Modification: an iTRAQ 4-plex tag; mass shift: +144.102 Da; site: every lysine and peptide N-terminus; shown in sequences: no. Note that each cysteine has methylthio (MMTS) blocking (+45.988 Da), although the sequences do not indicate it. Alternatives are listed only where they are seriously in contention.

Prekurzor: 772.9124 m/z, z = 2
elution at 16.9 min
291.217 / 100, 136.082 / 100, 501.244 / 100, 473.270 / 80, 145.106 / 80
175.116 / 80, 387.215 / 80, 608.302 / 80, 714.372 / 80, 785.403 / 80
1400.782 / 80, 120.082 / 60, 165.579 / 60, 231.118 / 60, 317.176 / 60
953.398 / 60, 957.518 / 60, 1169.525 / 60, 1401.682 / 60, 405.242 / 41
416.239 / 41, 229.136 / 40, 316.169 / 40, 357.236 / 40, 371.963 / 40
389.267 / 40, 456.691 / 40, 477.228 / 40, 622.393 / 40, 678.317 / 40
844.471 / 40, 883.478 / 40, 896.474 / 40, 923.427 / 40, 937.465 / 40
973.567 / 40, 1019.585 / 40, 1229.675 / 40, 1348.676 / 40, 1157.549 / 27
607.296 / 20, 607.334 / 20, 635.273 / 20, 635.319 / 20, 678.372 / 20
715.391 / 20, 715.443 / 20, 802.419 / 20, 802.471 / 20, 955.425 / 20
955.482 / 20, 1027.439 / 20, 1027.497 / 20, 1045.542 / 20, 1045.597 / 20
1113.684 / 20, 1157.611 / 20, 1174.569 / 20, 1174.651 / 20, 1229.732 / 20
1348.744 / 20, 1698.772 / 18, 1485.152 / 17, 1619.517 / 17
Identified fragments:
m/z 145.106: whole tag
m/z 175.116: y1
m/z 229.136: y2-17
m/z 316.169: b2
m/z 387.215: b3
m/z 473.270: y4
m/z 501.244: b4
m/z 715.391: y6
m/z 844.471: y7
m/z 957.518: y8
m/z 1027.497: y9-17
m/z 1169.525: b10-17
m/z 1229.675: y11
Peptide call: GNANSLEIENLAR
Match confidence: very strong
Elemental formula: C61[13C]3H109N20[15N]O23
Cleavages seen: 8 of 12
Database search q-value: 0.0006
Source protein: Cysteine proteinase inhibitor (COLO4_33263, A0A1R3GVF6)
Species: Corchorus olitorius

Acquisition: Organism of origin: Corchorus olitorius. Conditions of this sample: run type: fraction series; material: seedling extracellular matrix; extract: CaCl2-extracted cell wall proteins; itraq mix: uninfected control (114), Macrophomina phaseolina infected 24 h (115), 48 h (116), 96 h (117); fraction: SCX fraction 5. The digestion used trypsin. These spectra were measured on TripleTOF 6600.